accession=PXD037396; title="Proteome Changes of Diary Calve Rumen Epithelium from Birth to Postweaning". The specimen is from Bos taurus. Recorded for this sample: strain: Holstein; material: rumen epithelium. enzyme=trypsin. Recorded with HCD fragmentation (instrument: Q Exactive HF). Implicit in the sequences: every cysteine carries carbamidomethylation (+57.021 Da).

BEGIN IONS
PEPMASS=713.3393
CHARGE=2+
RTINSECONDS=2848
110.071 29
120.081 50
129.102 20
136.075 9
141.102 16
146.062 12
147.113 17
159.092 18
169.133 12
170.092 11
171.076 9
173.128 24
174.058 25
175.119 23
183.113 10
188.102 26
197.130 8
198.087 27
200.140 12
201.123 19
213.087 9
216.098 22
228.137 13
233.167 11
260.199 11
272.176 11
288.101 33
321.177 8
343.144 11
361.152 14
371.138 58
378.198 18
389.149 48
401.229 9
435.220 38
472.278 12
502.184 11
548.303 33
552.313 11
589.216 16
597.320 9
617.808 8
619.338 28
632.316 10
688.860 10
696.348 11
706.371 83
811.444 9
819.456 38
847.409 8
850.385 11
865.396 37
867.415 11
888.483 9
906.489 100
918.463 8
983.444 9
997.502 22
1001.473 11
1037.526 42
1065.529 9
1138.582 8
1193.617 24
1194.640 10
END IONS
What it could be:
1. [Acetyl]-MNTMSISALGGSSK (99%)
Calculated monoisotopic mass: 1424.6640 Da
Mass error: +0.1 ppm
Backbone bonds with an ion: 12 of 13
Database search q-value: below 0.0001
Protein: Zinc finger protein 185 with LIM domain (ZNF185, A0A3Q1MPD6)
Organism: Bos taurus
Fragment ions: y1-H2O (129.102), a1 (146.062), y1 (147.113), internal-SI-CO (173.128), b1 (174.058), internal-SI-H2O (183.113), internal-NT-CO (188.102), internal-NT-H2O (198.087), internal-SI (201.123), internal-NT (216.098), b2 (288.101), y3 (321.177), a3 (361.152), b3-H2O (371.138), y4 (378.198), b3 (389.149), y9-H2O²⁺ (401.229), y5 (435.220), b4-H2O (502.184), y6 (548.303), b5-H2O (589.216), y13-H2O²⁺ (617.808), y7 (619.338), y8 (706.371), y9 (819.456), y10-H2O (888.483), y10 (906.489), y11 (1037.526), y12 (1138.582)